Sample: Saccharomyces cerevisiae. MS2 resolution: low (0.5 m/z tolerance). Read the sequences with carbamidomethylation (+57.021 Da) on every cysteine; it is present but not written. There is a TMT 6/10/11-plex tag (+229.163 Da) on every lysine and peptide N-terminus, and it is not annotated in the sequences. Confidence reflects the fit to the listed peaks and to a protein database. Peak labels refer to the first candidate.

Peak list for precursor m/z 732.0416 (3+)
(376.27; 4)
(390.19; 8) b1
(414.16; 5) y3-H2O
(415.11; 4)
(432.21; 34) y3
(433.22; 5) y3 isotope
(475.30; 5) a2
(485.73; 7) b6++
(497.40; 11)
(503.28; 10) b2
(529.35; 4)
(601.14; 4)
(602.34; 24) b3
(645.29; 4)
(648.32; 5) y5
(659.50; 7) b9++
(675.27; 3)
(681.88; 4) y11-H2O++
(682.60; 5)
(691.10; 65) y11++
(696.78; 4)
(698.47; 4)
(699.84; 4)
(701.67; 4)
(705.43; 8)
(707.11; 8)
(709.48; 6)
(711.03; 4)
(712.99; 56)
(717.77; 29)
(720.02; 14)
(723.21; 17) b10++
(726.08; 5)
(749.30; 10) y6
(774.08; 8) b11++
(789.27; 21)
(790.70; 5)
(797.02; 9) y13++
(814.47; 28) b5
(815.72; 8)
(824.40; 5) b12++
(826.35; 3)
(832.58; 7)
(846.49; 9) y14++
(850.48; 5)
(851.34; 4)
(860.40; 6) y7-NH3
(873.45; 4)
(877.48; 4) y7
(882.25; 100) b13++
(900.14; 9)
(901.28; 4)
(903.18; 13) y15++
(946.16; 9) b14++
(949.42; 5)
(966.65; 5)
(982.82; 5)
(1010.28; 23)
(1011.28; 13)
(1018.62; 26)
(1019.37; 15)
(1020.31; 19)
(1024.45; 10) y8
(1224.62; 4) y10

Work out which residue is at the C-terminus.
R (arginine).

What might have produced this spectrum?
{"CIVPDRSIFQTTDQER": 0.99}